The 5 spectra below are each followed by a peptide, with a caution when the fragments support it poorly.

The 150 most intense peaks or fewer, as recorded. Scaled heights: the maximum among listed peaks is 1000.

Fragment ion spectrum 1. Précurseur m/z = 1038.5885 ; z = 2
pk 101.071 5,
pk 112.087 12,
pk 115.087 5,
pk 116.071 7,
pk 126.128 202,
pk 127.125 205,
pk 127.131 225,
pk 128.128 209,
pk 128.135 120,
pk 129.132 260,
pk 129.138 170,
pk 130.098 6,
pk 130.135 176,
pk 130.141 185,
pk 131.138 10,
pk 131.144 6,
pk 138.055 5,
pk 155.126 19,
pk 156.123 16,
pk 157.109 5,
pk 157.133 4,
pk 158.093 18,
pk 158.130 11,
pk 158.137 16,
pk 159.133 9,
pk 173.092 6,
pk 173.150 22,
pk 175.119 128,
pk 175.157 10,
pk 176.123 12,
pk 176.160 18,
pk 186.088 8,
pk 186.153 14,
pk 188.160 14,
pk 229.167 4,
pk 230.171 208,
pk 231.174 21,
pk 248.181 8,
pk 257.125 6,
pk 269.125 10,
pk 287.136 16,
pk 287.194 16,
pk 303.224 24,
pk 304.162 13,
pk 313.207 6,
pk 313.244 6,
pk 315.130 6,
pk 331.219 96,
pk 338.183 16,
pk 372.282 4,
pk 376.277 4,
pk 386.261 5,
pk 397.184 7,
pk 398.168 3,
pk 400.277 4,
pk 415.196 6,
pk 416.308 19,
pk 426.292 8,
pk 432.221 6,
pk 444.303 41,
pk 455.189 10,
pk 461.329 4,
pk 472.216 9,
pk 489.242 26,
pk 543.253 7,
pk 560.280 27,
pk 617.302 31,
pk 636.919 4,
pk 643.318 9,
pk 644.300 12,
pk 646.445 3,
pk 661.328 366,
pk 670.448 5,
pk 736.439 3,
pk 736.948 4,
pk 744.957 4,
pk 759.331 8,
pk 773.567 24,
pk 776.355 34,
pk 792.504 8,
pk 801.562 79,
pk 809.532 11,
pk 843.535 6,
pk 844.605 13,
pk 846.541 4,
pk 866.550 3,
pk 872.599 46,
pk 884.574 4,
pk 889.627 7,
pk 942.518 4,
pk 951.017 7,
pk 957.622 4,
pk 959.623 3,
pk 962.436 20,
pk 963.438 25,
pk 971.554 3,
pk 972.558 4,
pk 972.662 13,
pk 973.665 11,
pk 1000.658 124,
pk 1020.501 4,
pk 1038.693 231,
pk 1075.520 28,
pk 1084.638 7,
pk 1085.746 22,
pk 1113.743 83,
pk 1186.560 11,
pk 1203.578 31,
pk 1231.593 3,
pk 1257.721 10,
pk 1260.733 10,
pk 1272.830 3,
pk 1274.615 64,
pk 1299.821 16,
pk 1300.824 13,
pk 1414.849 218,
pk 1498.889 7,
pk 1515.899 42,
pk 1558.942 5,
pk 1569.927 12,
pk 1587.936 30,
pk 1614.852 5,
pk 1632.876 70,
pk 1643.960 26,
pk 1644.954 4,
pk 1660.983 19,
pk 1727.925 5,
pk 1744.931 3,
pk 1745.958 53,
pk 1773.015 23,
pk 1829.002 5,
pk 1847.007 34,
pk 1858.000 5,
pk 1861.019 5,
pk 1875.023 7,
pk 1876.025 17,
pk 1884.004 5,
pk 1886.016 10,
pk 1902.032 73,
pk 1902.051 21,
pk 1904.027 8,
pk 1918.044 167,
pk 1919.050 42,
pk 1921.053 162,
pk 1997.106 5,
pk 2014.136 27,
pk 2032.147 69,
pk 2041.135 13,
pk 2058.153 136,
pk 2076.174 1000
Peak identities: 175.119: y1, 304.162: y2, 432.221: y3, 489.242: y4, 560.280: y5, 661.328: y6, 776.355: y7, 962.436: y8, 1075.520: y9, 1203.578: y10, 1274.615: y11, 331.219: b1, 444.303: b2, 801.562: b3, 872.599: b4, 1000.658: b5, 1113.743: b6, 1299.821: b7, 1414.849: b8, 1515.899: b9, 1643.960: b11, 157.109: y1-H2O, 158.093: y1-NH3, 287.136: y2-NH3, 415.196: y3-NH3, 472.216: y4-NH3, 543.253: y5-NH3, 643.318: y6-H2O, 644.300: y6-NH3, 759.331: y7-NH3, 1186.560: y10-NH3, 1614.852: y12-NH3, 1727.925: y13-NH3, 426.292: b2-H2O, 942.518: b13-NH3++, 303.224: a1, 416.308: a2, 773.567: a3, 844.605: a4, 972.662: a5, 1085.746: a6, 173.092: int TA, 186.088: int GQ, 257.125: int AGQ, 315.130: int GQE, 670.448: int IK(tmt)AQ, 101.071: imm(Q), 112.087: imm(R-NH3), 230.171: intact tag, 126.128: reporter ion, 127.125: reporter ion, 127.131: reporter ion, 128.128: reporter ion, 128.135: reporter ion, 129.132: reporter ion, 129.138: reporter ion, 130.135: reporter ion, 130.141: reporter ion, 131.138: reporter ion, 131.144: reporter ion, 176.123: y1 isotope, 231.174: intact tag isotope, 963.438: y8 isotope, 973.665: a5 isotope, 1300.824: b7 isotope, 1644.954: b11 isotope
Call: (tmt)-TIK(tmt)AQIWDTAGQER selected as M+1 (very strong, 99%)

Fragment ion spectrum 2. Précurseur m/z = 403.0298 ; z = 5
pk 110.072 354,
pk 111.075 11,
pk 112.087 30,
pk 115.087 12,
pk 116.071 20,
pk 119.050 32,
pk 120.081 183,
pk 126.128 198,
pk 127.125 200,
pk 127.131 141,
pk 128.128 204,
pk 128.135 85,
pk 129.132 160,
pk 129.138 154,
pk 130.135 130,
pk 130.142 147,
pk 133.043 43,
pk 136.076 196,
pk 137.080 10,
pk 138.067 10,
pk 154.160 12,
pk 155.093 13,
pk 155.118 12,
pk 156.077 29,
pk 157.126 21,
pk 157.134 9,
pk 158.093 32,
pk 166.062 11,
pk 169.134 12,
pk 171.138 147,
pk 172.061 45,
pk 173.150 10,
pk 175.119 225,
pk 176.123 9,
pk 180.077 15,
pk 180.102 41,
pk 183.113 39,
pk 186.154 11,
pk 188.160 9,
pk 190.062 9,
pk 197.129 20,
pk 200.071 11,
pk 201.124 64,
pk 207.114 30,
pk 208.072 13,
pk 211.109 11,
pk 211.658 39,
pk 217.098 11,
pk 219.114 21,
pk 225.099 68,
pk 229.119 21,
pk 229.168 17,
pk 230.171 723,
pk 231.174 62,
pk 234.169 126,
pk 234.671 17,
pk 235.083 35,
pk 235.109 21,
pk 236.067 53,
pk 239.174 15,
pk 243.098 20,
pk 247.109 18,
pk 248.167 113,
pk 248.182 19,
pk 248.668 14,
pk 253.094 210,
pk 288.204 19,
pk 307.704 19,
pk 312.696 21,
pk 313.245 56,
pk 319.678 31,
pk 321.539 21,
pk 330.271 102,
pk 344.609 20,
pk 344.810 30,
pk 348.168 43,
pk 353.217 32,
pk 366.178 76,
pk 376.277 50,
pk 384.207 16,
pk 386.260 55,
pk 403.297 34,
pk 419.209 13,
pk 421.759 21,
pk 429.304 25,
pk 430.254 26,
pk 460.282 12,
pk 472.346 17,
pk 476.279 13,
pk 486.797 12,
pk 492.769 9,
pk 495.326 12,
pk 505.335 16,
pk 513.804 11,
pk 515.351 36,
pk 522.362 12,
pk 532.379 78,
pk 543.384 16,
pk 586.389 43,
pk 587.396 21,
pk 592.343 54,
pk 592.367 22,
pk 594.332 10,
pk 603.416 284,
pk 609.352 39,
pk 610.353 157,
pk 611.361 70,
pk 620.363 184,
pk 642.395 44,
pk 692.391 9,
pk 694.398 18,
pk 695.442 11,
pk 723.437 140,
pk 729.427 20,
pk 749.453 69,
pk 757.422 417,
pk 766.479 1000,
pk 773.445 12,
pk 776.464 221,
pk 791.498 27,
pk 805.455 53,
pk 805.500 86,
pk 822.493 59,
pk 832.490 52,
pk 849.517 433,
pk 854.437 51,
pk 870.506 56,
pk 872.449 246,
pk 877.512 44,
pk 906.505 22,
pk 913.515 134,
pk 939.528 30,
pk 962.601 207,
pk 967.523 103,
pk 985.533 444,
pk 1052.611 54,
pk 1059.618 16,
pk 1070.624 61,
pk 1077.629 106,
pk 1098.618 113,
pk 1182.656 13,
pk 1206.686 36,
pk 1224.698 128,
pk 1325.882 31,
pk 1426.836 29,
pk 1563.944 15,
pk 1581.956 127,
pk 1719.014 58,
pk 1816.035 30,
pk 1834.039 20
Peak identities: 175.119: y1, 532.379: y2, 603.416: y3, 766.479: y4, 913.515: y5, 513.804: y6++, 229.119: b2, 366.178: b3, 723.437: b4, 870.506: b5, 985.533: b6, 1098.618: b7, 158.093: y1-NH3, 515.351: y2-NH3, 586.389: y3-NH3, 749.453: y4-NH3, 849.517: y5-CH4SO, 962.601: y6-CH4SO, 1077.629: y7-CH4SO, 1224.698: y8-CH4SO, 1581.956: y9-CH4SO, 1719.014: y10-CH4SO, 1834.039: y11-CH4SO, 211.109: b2-H2O, 348.168: b3-H2O, 353.217: b4-H2O++, 967.523: b6-H2O, 201.124: a2, 695.442: a4, 1070.624: a7, 592.367: int YAK(tmt), 610.353: int DHK(tmt), 620.363: int K(tmt)FD, 642.395: int HK(tmt)F, 757.422: int DHK(tmt)F, 110.072: imm(H), 112.087: imm(R-NH3), 120.081: imm(F), 136.076: imm(Y), 230.171: intact tag, 126.128: reporter ion, 127.125: reporter ion, 127.131: reporter ion, 128.128: reporter ion, 128.135: reporter ion, 129.132: reporter ion, 129.138: reporter ion, 130.135: reporter ion, 130.142: reporter ion, 111.075: imm(H) isotope, 137.080: imm(Y) isotope, 176.123: y1 isotope, 231.174: intact tag isotope, 587.396: y3-NH3 isotope, 611.361: int DHK(tmt) isotope
Call: LDHK(tmt)FDLM(ox)YAK(tmt)R (very strong, 99%)

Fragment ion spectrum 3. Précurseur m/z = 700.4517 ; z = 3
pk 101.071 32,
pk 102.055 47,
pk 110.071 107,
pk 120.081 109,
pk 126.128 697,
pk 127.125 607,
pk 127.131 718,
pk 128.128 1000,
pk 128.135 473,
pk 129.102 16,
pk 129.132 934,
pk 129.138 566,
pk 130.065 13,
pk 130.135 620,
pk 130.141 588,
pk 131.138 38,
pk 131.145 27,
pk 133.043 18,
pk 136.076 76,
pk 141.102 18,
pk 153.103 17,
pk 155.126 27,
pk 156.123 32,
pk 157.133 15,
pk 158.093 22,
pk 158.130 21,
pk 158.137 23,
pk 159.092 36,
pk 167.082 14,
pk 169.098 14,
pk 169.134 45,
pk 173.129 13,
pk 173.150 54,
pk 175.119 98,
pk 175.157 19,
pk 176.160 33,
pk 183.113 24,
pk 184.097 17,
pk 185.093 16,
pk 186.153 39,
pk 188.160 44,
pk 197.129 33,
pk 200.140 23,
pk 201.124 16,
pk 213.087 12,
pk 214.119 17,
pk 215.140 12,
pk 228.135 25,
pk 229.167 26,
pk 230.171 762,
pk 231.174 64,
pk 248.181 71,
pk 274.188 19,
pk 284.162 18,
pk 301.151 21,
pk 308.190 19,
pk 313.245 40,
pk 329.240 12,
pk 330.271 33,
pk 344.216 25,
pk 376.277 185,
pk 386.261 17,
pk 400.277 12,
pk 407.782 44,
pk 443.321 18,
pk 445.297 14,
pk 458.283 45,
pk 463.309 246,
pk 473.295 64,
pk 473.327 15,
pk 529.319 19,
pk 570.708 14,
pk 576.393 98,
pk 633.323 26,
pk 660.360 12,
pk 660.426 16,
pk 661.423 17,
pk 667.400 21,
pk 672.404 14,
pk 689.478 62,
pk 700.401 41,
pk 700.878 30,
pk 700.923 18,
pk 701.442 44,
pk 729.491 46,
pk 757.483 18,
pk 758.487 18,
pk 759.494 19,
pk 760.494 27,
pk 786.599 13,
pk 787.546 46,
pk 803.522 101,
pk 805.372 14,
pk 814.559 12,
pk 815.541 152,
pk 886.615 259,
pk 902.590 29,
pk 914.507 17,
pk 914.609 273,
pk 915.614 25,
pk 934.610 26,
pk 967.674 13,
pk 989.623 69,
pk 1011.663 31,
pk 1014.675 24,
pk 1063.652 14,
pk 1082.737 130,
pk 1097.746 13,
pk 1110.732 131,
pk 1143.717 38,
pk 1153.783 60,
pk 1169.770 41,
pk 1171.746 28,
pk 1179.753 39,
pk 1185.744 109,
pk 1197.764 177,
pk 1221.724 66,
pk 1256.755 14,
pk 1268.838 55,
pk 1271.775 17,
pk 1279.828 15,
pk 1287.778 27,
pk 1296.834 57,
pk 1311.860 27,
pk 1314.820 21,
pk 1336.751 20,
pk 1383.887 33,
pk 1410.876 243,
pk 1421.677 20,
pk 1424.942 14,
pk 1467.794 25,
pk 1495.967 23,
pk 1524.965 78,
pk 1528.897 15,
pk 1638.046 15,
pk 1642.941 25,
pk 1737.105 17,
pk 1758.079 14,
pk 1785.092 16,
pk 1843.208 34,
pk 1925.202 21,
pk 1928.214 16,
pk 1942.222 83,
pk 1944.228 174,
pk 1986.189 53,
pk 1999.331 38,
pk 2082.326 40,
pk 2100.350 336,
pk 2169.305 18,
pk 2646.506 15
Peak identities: 376.277: y1, 463.309: y2, 576.393: y3, 689.478: y4, 803.522: y5, 902.590: y6, 989.623: y7, 1185.744: y9, 458.283: b1, 815.541: b2, 914.609: b3, 1011.663: b4, 1110.732: b5, 1197.764: b6, 1296.834: b7, 1410.876: b8, 445.297: y2-H2O, 1179.753: b6-H2O, 787.546: a2, 886.615: a3, 1082.737: a5, 1169.770: a6, 1268.838: a7, 284.162: int PVS, 301.151: int SVN, 230.171: intact tag, 126.128: reporter ion, 127.125: reporter ion, 127.131: reporter ion, 128.128: reporter ion, 128.135: reporter ion, 129.132: reporter ion, 129.138: reporter ion, 130.135: reporter ion, 130.141: reporter ion, 131.138: reporter ion, 131.145: reporter ion, 231.174: intact tag isotope, 915.614: b3 isotope
Call: (tmt)-K(succ)K(tmt)VPVSVNLLSK(tmt) (strong, 90%)

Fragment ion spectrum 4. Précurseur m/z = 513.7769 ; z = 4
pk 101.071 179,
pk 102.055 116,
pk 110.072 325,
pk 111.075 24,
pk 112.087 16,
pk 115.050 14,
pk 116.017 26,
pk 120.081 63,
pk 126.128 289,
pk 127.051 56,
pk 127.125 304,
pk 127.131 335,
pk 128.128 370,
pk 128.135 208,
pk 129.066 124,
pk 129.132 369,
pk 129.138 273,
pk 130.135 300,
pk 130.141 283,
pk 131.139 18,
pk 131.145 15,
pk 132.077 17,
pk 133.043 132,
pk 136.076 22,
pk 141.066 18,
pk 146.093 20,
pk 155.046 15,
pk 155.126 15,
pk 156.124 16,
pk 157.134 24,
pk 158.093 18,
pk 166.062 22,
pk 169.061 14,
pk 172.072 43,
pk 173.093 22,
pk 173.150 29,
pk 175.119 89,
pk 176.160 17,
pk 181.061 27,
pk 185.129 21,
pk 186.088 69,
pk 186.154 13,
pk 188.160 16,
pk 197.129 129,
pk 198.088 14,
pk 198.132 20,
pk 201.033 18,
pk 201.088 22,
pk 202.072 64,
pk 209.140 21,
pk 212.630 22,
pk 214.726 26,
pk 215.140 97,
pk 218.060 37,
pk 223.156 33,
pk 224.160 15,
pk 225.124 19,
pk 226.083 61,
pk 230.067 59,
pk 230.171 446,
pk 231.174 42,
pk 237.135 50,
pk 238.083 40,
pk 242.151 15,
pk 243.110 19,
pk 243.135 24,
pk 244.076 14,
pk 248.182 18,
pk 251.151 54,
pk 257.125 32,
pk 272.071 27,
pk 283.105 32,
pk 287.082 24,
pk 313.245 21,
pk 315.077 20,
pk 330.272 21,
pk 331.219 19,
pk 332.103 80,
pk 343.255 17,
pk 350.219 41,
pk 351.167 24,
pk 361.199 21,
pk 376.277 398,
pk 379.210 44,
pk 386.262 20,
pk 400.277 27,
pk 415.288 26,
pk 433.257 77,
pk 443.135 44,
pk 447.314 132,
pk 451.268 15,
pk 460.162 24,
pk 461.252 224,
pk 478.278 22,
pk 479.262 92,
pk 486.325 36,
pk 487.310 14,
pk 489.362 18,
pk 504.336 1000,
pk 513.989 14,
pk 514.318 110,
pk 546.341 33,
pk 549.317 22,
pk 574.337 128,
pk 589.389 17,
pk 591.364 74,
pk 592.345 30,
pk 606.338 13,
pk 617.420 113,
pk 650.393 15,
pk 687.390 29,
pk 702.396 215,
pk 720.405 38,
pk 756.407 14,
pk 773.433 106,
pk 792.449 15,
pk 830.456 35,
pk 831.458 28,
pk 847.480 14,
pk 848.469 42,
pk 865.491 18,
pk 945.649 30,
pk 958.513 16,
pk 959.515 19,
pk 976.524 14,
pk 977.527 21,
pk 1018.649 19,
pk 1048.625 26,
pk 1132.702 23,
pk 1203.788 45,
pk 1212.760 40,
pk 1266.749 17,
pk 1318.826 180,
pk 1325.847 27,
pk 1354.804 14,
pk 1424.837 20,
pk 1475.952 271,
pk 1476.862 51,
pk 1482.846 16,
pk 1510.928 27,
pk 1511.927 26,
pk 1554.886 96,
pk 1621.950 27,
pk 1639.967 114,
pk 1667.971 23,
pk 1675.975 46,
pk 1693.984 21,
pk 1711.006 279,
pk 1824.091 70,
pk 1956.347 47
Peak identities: 376.277: y1, 447.314: y2, 504.336: y3, 617.420: y4, 243.135: b2, 479.262: b4, 592.345: b5, 720.405: b6, 848.469: b8, 976.524: b9, 486.325: y3-H2O, 487.310: y3-NH3, 225.124: b2-H2O, 461.252: b4-H2O, 574.337: b5-H2O, 702.396: b6-H2O, 773.433: b7-H2O, 830.456: b8-H2O, 958.513: b9-H2O, 102.055: a1, 215.140: a2, 451.268: a4, 129.066: int AG, 158.093: int GQ-CO, 172.072: int GN, 186.088: int GQ, 209.140: int VH-CO, 218.060: int C(cam)G, 223.156: int HL-CO, 237.135: int VH, 242.151: int LQ, 243.110: int NQ, 251.151: int HL, 257.125: int QAG, 332.103: int C(cam)GN, 350.219: int IVH, 379.210: int HLQ, 460.162: int QC(cam)GN, 478.278: int VHLQ, 101.071: imm(Q), 110.072: imm(H), 133.043: imm(C(cam)), 230.171: intact tag, 126.128: reporter ion, 127.125: reporter ion, 127.131: reporter ion, 128.128: reporter ion, 128.135: reporter ion, 129.132: reporter ion, 129.138: reporter ion, 130.135: reporter ion, 130.141: reporter ion, 131.139: reporter ion, 131.145: reporter ion, 111.075: imm(H) isotope, 231.174: intact tag isotope, 831.458: b8-H2O isotope
Call: EIVHLQAGQC(cam)GNQIGAK(tmt) (weak, 50%); else EIVHIQAGQC(cam)GNQIGAK(tmt) (weak, 50%)

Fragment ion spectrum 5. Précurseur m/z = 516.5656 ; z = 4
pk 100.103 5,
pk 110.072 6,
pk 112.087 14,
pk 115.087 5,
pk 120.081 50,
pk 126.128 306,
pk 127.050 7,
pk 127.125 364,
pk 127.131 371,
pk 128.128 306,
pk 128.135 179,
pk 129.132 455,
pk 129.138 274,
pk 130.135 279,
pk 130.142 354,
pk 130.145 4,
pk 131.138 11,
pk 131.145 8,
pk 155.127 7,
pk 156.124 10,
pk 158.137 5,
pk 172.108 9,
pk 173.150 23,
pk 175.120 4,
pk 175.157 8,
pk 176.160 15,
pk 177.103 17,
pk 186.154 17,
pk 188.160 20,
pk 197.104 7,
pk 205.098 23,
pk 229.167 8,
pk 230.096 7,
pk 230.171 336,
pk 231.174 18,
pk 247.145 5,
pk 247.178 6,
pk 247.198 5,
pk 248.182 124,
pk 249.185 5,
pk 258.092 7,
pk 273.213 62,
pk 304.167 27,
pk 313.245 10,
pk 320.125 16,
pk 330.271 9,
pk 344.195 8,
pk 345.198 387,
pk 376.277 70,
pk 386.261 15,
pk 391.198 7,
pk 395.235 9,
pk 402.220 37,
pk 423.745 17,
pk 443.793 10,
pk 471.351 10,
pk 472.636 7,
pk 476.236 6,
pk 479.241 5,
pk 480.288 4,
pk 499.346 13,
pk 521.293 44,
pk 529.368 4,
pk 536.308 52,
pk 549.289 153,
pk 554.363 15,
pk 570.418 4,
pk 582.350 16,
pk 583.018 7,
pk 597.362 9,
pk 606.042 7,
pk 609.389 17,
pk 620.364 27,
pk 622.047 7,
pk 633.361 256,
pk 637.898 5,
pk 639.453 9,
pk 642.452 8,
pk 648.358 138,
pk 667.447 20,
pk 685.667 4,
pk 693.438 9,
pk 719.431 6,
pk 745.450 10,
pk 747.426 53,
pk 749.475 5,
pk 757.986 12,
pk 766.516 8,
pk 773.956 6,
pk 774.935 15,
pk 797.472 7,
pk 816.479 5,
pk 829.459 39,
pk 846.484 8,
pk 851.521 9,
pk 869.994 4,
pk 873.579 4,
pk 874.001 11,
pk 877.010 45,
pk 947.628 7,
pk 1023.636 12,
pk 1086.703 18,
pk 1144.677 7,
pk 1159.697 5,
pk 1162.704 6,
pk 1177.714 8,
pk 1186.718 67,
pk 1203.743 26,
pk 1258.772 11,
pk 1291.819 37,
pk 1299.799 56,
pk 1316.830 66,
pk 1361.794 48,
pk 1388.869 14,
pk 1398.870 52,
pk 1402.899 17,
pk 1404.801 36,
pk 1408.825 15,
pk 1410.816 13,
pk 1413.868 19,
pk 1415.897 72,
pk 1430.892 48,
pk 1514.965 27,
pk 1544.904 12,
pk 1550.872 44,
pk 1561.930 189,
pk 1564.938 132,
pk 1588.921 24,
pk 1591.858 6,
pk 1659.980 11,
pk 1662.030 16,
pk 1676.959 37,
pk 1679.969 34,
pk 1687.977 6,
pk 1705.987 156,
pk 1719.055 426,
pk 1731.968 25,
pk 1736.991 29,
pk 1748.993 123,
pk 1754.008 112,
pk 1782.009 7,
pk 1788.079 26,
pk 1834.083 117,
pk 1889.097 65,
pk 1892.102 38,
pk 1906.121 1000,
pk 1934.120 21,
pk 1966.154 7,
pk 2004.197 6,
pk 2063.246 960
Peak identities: 376.277: y1, 536.308: y2, 633.361: y3, 395.235: y4++, 846.484: y5, 423.745: y5++, 1203.743: y6, 1316.830: y7, 1415.897: y8, 472.636: y8+++, 1514.965: y9, 757.986: y9++, 1662.030: y10, 1719.055: y11, 345.198: b1, 402.220: b2, 549.289: b3, 648.358: b4, 747.426: b5, 609.389: b7++, 637.898: b8++, 1430.892: b9, 1687.977: b11, 829.459: y5-NH3, 1186.718: y6-NH3, 1299.799: y7-NH3, 1398.870: y8-NH3, 749.475: y9-NH3++, 851.521: y11-NH3++, 1413.868: b9-NH3, 521.293: a3, 620.364: a4, 719.431: a5, 1402.899: a9, 1659.980: a11, 2063.246: p, 304.167: int GFV, 570.418: int VLK(tmt), 112.087: imm(R-NH3), 120.081: imm(F), 230.171: intact tag, 126.128: reporter ion, 127.125: reporter ion, 127.131: reporter ion, 128.128: reporter ion, 128.135: reporter ion, 129.132: reporter ion, 129.138: reporter ion, 130.135: reporter ion, 130.142: reporter ion, 130.145: reporter ion, 131.138: reporter ion, 131.145: reporter ion, 231.174: intact tag isotope
Call: (tmt)-N(deam)GFVVLK(tmt)GRPC(cam)K(tmt) (very strong, 99%)

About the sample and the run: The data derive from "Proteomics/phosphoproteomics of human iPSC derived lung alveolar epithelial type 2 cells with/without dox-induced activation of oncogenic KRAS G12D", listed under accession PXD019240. Species sampled: Homo sapiens. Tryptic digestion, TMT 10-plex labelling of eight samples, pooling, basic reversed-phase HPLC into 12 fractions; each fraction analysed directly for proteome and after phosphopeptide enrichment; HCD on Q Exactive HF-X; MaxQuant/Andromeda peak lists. The protease used was trypsin. Data were collected on Q Exactive HF-X. Peaks come from MaxQuant's processed lists, in which most multiply charged fragments are given as 1+.